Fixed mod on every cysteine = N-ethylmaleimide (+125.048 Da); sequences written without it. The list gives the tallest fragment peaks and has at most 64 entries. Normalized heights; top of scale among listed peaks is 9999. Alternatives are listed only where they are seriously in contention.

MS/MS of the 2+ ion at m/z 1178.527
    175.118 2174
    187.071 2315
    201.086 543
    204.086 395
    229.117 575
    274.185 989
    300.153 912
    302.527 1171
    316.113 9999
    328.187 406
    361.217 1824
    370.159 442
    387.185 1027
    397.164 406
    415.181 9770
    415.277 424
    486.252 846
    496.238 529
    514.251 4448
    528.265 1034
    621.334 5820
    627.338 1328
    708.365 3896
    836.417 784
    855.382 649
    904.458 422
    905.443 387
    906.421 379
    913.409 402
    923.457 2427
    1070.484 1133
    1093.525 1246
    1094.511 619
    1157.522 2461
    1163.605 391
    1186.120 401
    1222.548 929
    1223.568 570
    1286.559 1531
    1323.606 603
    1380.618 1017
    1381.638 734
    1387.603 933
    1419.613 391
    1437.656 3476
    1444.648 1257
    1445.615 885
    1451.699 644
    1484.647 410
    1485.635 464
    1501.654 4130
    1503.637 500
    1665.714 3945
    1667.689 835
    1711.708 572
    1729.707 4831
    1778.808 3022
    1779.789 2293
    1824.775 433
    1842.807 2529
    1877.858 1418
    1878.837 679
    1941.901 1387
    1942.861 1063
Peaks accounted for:
y1 175.118
b2 187.071
int(AE) 201.086
int(EV) 229.117
y2 274.185
int(AEV) 300.153
b3 316.113
int(EVV) 328.187
y3 361.217
a4 387.185
b4-H2O 397.164
b4 415.181
a5 486.252
b5-H2O 496.238
b5 514.251
y5 621.334
b6 627.338
y6 708.365
y7 836.417
b7 855.382
y8-H2O 905.443
y8-NH3 906.421
y8 923.457
b10 1070.484
y10-CH4SO 1093.525
y10 1157.522
b12 1286.559
y12-CH4SO 1323.606
y12 1387.603
y14-CH4SO 1437.656
y13 1444.648
y14-NH3 1484.647
y14 1501.654
y15-CH4SO 1665.714
y15-H2O 1711.708
y15 1729.707
y16-H2O 1824.775
y16 1842.807
y17-CH4SO 1877.858
y17 1941.901
Peptide call: DAEVVLCGGTESM(+15.99)SQSPYSVR 0.99
Backbone bonds with an ion: 18 of 20; Protein's organism: Rattus norvegicus; Neutral mass: 2355.039 Da; Residues whose order the peaks leave open: D1-A2, P17-Y18

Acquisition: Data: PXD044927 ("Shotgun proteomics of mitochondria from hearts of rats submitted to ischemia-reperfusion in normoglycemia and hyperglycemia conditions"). The origin of the sample is Rattus norvegicus. Enzyme: trypsin. Spectrometer: Q Exactive HF.